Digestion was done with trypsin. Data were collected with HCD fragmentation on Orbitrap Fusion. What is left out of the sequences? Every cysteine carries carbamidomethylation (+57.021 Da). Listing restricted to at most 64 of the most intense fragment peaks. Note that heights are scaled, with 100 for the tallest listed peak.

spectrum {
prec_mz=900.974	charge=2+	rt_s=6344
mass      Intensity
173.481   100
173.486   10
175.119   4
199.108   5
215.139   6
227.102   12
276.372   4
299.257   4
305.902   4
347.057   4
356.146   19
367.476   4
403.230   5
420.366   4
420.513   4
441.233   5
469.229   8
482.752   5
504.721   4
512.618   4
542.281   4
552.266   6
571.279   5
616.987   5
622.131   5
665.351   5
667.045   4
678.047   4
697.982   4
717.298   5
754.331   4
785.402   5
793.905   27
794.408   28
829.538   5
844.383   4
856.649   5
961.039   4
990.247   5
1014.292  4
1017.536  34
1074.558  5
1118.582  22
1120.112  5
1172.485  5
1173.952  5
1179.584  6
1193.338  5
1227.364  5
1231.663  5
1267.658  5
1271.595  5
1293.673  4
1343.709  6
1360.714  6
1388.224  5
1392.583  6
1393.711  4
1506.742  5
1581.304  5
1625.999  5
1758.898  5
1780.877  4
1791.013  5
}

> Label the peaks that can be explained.
175.119 is y1, 403.230 is y3, 1017.536 is y8, 1118.582 is y9, 1231.663 is y10, 1360.714 is y11, 793.905 is y13++, 215.139 is b2, 441.233 is b4, 552.266 is b5-H2O, 665.351 is b6-H2O, 356.146 is internal PEE, 469.229 is internal PEEI, 794.408 is y13++ iso1

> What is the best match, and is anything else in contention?
LTPEEITPEQFLVER
P(correct): 99%

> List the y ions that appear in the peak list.
y1, y3, y8, y9, y10, y11 and y13.

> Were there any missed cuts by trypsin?
It has none.

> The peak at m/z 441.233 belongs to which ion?
m/z: 441.233 | Ion: b4 | Description: the first 4 residues (LTPE), charge 1+

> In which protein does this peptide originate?
Uncharacterized protein (CHLRE_09g401330v5, A0A2K3DF05), residues 70 to 84.